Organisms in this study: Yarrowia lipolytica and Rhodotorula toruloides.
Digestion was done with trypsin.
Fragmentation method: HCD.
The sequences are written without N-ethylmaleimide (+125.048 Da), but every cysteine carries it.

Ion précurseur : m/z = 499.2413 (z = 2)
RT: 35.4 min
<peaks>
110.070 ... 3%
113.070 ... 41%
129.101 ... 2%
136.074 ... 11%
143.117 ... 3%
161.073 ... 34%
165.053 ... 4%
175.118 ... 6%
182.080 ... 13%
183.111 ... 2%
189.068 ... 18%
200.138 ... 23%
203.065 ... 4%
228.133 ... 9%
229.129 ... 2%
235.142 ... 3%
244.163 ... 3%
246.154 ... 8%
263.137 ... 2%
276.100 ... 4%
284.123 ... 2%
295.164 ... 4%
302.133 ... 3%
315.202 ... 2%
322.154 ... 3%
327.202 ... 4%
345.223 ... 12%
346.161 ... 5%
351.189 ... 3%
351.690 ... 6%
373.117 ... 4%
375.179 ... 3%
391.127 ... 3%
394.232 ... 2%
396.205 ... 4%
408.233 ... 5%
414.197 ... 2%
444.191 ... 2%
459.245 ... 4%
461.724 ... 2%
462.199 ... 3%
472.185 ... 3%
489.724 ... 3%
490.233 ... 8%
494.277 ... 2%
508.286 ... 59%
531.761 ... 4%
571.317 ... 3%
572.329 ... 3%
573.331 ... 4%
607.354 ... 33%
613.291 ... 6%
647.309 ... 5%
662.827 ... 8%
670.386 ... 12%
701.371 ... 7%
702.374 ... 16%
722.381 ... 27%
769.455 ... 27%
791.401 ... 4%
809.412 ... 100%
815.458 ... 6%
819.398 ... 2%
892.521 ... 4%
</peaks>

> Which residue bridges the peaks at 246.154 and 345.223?
Spacing 99.069 -> valine (V), residue mass 99.068.

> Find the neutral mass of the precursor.
Mass (neutral) 996.468 Da, computed as (m/z − 1.00728) × 2.

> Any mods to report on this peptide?
No, none.

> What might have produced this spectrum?
  GMSDVYVAR (prob. 99%)

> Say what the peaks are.
136.074 = imm(Y); 161.073 = a2; 175.118 = y1; 189.068 = b2; 203.065 = int SD; 229.129 = y2-NH3; 235.142 = int VY-CO; 246.154 = y2; 263.137 = int VY; 276.100 = b3; 284.123 = int SDV-H2O; 302.133 = int SDV; 345.223 = y3; 373.117 = b4-H2O; 391.127 = b4; 396.205 = y7-H2O^2+; 461.724 = y8-H2O^2+; 472.185 = b5-H2O; 490.233 = parent-H2O^2+; 508.286 = y4; 607.354 = y5; 722.381 = y6; 791.401 = y7-H2O; 809.412 = y7

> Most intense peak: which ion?
The ion y7 gives the peak at m/z 809.412; it corresponds to the last 7 residues (SDVYVAR), charge 1+.

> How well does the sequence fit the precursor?
Using the theoretical m/z of 499.2422, one obtains an error of -1.8 ppm.

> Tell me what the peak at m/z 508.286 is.
The peak at m/z 508.286 is the ion y4, which here means the last 4 residues (YVAR), charge 1+.

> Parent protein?
Phox-like domain-containing protein (Rt10032_c10g4071, A0A511KKS6, Rhodotorula toruloides), residues 301 to 309; number of other genes with the same peptide: 2.